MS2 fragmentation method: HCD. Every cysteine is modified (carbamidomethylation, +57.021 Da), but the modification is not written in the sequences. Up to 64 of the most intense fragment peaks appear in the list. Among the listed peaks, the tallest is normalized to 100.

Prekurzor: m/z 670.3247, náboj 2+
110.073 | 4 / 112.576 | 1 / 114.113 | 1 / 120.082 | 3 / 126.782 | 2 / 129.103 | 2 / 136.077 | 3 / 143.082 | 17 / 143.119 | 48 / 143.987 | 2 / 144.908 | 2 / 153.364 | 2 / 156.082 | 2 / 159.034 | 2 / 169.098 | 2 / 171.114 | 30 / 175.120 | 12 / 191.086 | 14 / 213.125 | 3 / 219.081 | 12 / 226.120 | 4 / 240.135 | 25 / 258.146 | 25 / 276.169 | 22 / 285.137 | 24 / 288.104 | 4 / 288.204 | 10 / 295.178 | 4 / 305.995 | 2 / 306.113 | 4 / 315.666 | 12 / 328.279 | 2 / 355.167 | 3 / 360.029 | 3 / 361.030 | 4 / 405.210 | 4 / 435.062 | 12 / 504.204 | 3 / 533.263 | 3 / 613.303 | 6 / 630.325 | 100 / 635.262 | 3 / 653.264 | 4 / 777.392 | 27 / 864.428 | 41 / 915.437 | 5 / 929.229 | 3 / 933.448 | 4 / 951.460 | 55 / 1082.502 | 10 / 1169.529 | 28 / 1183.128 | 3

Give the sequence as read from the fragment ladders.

Since the precursor at m/z 670.3247 has charge 2+, its neutral mass is 1338.635 Da.

y ladder as read from the C-terminus, with water plus a proton (19.018) as the base:
y1 175.120: +156.102 = R
y2 276.169: +101.049 = T
y3 405.210: +129.041 = E
y5 630.325: +225.115 = a gap that fits P + Q (order open)
y6 777.392: +147.067 = F
y7 864.428: +87.036 = S
y8 951.460: +87.032 = S
y9 1082.502: +131.042 = M
y10 1169.529: +87.027 = S
What remains between the final y ion and the whole peptide (MH+)? 170.11 = a gap that fits A + V, or G + L/I (order open)

We read the b series from the N-terminus, starting from a proton (1.007):
b2 171.114: +170.107 = a gap that fits A + V, or G + L/I (order open)
b3 258.146: +87.032 = S

These steps get as far as [170.107]SMSSF[225.115]ETR, leaving the gaps open.

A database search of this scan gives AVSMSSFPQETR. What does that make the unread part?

- AV: calculated 170.106, observed 170.107
- PQ: calculated 225.111, observed 225.115
Its calculated mass is 1338.624 Da, and the precursor gives 1338.635.

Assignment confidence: 99%
Explained peaks: 630.33 (y5), 951.46 (y8), 143.12 (a2), 864.43 (y7), 171.11 (b2), 1169.53 (y10), 777.39 (y6), 240.14 (b3-H2O), 258.15 (b3), 276.17 (y2), 191.09 (int(SM-CO)), 175.12 (y1), 219.08 (int(SM)), 1082.50 (y9), 613.30 (y5-NH3), 933.45 (y8-H2O), 306.11 (int(SMS)), 226.12 (int(PQ)), 405.21 (y3), 288.10 (int(SMS-H2O)), 120.08 (imm(F))